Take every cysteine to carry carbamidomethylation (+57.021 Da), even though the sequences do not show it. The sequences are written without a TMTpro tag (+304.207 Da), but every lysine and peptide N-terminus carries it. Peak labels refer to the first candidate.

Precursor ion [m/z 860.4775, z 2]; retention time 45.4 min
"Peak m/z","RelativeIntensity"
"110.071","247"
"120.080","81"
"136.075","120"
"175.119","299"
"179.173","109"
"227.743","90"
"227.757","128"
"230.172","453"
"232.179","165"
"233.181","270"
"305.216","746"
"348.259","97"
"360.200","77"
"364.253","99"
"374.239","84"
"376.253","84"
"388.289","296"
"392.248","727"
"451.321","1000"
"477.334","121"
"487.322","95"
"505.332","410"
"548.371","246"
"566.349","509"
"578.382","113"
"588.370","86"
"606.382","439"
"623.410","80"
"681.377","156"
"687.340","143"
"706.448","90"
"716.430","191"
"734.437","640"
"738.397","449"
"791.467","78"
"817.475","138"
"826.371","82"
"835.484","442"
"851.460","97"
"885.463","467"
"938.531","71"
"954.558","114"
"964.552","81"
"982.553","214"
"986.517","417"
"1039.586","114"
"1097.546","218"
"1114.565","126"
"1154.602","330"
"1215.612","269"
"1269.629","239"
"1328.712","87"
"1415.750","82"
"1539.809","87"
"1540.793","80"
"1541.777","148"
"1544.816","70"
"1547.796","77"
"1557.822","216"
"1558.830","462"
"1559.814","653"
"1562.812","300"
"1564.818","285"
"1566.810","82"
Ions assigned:
- 451.321: y1 +K
- 566.349: y2 +D
- 681.377: y3 +D
- 738.397: y4 +G
- 885.463: y5 +F
- 986.517: y6 +T
- 1114.565: y7 +Q
- 1215.612: y8 +T
- 1328.712: y9 +L
- 392.248: b1 +S
- 505.332: b2 +L
- 606.382: b3 +T
- 734.437: b4 +Q
- 835.484: b5 +T
- 982.553: b6 +F
- 1039.586: b7 +G
- 1154.602: b8 +D
- 1269.629: b9 +D
- 1097.546: y7-17
- 487.322: b2-18
- 588.370: b3-18
- 716.430: b4-18
- 817.475: b5-18
- 964.552: b6-18
- 364.253: a1
- 477.334: a2
- 578.382: a3
- 706.448: a4
- 954.558: a6
- 851.460: prec-18^2
- 120.080: imm(F)
- 305.216: tag ion
Sequence: SLTQTFGDDK
Estimated confidence: 99%
Could also be: none
PTMs: only the fixed ones
Theoretical neutral mass: 1718.9336 Da
Mass error: +4.0 ppm
Intensity explained: 62%
Protein: DIS3-like exonuclease 2 (DIS3L2, Q8IYB7)
Position in protein: 643-652
Order not shown by the fragments: none

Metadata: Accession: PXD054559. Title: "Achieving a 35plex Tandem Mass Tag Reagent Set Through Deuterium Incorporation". Sample: Homo sapiens. Recorded for this sample: material: cells. The sample was digested using trypsin. Precursor fragmentation: HCD.